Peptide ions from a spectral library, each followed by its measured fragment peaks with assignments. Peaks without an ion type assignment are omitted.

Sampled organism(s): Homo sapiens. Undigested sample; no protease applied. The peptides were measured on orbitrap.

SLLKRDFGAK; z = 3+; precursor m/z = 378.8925
<pre>
120.081;100.0 = imm. F,
173.129;88.9 = a2,
934.550;50.7 = y8,
129.103;48.3 = y1-H2O,
821.464;37.2 = y7,
130.087;24.3 = y1-NH3,
263.104;22.3 = int. DF,
147.113;20.8 = y1,
693.371;15.3 = y6,
675.359;10.3 = y6-H2O,
201.124;10.1 = b2,
513.315;8.9 = int. LKRD,
422.241;7.2 = y4,
804.442;6.2 = y7-NH3,
459.266;5.1 = b8++,
218.150;5.0 = y2,
1047.628;4.3 = y9,
275.173;3.9 = y3
</pre>
Assignment confidence: very high, 99%

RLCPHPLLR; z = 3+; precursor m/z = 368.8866
<pre>
498.342;100.0 = y4,
579.321;51.0 = a5,
373.203;45.8 = b3,
401.289;31.7 = y3,
175.120;30.7 = y1,
470.257;18.1 = b4,
288.204;15.7 = y2,
607.312;14.6 = b5,
270.194;12.1 = b2,
481.316;8.8 = y4-NH3,
271.178;8.5 = y2-NH3
</pre>
Assignment confidence: very high, 99%